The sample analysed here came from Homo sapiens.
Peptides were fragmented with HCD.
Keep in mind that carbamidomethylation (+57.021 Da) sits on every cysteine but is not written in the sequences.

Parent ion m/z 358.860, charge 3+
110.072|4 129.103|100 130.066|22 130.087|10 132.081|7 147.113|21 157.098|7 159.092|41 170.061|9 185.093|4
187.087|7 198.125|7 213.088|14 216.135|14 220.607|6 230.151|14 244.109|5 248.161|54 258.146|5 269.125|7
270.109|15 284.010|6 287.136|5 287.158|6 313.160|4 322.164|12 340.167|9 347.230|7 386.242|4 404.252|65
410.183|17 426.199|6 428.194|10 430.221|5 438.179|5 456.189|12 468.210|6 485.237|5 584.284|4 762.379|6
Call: SKPDGWGVTK
Probability correct: 0.99
Modifications: none
Elemental formula: C48H75N13O15
Backbone bonds with an ion: 7 of 9
Protein match: Betaine--homocysteine S-methyltransferase 1 (BHMT, Q93088)
Protein positions: 368-377
Assigned peaks:
147.11: y1
248.16: y2
347.23: y3
404.25: y4
762.38: y7
430.22: y8++
216.14: b2
157.10: b3++
485.24: b5
129.10: y1-H2O
130.09: y1-NH3
230.15: y2-H2O
386.24: y4-H2O
287.16: y5-NH3++
198.13: b2-H2O
468.21: b5-NH3
185.09: int PD-CO
213.09: int PD
244.11: int GW
258.15: int GVT
270.11: int PDG
456.19: int PDGW
159.09: imm(W)